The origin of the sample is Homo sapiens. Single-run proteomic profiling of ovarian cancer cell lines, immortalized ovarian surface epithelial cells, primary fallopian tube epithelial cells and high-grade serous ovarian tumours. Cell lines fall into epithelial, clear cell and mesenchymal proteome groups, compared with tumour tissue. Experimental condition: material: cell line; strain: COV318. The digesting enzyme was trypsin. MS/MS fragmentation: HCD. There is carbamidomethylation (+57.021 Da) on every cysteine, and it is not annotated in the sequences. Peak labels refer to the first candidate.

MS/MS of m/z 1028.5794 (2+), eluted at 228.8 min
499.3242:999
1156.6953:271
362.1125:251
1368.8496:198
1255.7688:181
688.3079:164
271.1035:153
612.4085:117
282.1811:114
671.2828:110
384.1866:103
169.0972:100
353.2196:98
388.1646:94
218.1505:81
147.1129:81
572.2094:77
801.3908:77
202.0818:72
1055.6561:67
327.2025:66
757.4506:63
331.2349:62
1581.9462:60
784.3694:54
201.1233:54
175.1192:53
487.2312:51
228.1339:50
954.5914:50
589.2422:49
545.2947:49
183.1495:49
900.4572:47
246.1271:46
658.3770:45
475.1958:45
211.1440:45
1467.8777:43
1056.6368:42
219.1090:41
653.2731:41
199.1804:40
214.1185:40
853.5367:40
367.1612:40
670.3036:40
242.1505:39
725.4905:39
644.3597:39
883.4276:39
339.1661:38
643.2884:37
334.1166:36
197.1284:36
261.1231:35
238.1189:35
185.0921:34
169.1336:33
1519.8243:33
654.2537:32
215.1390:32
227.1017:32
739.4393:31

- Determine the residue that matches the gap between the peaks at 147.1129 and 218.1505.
  The gap comes to 71.0376. The residue that fits is alanine (A), residue mass 71.0371.

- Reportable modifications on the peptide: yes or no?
  Nope.

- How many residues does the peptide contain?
  Residue count: 19.

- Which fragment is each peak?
  y5 at 499.3242, y11 at 1156.6953, b3 at 362.1125, y13 at 1368.8496, y12 at 1255.7688, b6 at 688.3079, y6 at 612.4085, internal IPA at 282.1811, b6-NH3 at 671.2828, internal PA at 169.0972, internal PALA at 353.2196, internal NCI at 388.1646, y2 at 218.1505, y1 at 147.1129, b5-NH3 at 572.2094, b7 at 801.3908, b2 at 202.0818, y10 at 1055.6561, internal INV at 327.2025, y3 at 331.2349, y15 at 1581.9462, b7-NH3 at 784.3694, y2-NH3 at 201.1233, internal CINV at 487.2312, internal IN at 228.1339, y9 at 954.5914, b5 at 589.2422, internal IP-CO at 183.1495, b8 at 900.4572, b4 at 475.1958, internal IP at 211.1440, internal NV at 214.1185, y8 at 853.5367, b6-H2O at 670.3036, internal QL at 242.1505, y7 at 725.4905, b8-NH3 at 883.4276, a3 at 334.1166

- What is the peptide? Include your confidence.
  SNCINVLVTTTQLIPALAK
Estimated confidence: confident, 99%